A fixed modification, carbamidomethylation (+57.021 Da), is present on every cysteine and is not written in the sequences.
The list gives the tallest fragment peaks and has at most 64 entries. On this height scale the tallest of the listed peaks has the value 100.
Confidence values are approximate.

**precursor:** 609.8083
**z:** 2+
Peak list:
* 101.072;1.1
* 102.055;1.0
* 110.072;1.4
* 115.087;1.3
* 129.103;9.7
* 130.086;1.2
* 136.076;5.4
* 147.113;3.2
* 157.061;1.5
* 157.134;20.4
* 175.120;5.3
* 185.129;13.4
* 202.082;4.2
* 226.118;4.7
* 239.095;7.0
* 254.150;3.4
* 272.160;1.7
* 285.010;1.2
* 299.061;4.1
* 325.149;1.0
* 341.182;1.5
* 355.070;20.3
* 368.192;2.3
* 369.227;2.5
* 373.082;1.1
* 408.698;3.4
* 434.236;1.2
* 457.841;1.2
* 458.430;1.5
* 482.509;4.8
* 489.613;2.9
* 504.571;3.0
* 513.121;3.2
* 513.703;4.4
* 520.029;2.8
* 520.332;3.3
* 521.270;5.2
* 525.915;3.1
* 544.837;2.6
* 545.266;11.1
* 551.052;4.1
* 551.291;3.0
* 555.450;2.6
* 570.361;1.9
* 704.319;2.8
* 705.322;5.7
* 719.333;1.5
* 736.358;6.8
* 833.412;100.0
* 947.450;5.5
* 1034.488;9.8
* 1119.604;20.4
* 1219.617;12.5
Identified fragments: y1 +R (175.120), y4 +SAT (434.236), y5 +S (521.270), y7 +QS (736.358), y8 +P (833.412), y9 +N (947.450), y10 +S (1034.488), b2 +AL (185.129), b3 +S (272.160), y7-17 (719.333), y8-17(2+) (408.698), b3-18 (254.150), b4-18 (368.192), a2 (157.134), int(SN) (202.082), int(PQ) (226.118), immonium Q (101.072)
Candidate sequences:
1. ALSNPQSSSATR [very strong]
Modifications: none
Elemental formula: C48H83N17O20
Explained intensity: 54%
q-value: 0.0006
Species: Trypanosoma brucei
Precursor neutral mass: 1217.602 Da
Residues the ladder does not order: A1-L2, Q6-S7, S9-T11

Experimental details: The origin of the sample is Trypanosoma brucei. The sample: material: cells; time: bloodstream form. Digestion was done with trypsin. The instrument used was Q Exactive. These are deconvoluted peaks, so an ion of higher charge, the precursor included, can appear at its 1+ m/z.